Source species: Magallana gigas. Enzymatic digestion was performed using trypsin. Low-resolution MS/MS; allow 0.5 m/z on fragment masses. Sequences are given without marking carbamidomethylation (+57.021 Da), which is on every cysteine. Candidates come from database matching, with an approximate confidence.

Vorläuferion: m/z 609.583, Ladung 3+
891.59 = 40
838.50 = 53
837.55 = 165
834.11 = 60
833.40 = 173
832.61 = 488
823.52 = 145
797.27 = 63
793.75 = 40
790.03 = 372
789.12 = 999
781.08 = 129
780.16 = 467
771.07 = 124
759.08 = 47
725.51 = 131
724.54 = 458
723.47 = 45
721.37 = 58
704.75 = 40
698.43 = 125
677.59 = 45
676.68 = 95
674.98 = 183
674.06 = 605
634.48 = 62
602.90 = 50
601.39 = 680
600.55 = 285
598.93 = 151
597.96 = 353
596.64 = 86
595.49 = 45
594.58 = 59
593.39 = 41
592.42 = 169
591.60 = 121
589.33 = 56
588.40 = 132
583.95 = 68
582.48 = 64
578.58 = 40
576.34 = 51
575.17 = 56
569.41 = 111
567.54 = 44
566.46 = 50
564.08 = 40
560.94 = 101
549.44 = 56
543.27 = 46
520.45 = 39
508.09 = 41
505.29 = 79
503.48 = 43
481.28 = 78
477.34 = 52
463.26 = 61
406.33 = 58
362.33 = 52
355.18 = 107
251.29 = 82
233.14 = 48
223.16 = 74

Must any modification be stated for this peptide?
Yes, the peptide bears oxidation on M9.

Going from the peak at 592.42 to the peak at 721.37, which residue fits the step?
Measured gap 128.95 versus residue mass 129.04: a match to glutamate (E).

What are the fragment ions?
592.42 y4, 721.37 y5 +E, 560.94 y8 2+ +DHM[+15.9949], 674.06 y10 2+ +PE, 724.54 y11 2+ +T, 789.12 y12 2+ +E, 832.61 y13 2+ +S, 251.29 b2 +YS, 481.28 b4 +ET, 698.43 b11 2+, 823.52 y13-H2O 2+, 233.14 b2-H2O, 463.26 b4-H2O, 223.16 a2, 593.39 y4 isotope

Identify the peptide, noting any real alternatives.
YSETPEDHM[+15.9949]ECVWK
Assignment confidence: firm

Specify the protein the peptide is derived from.
Arb2 domain-containing protein (CGI_10003651, K1R8U3), residues 268 to 281; the same sequence is also encoded elsewhere (other genes: 1).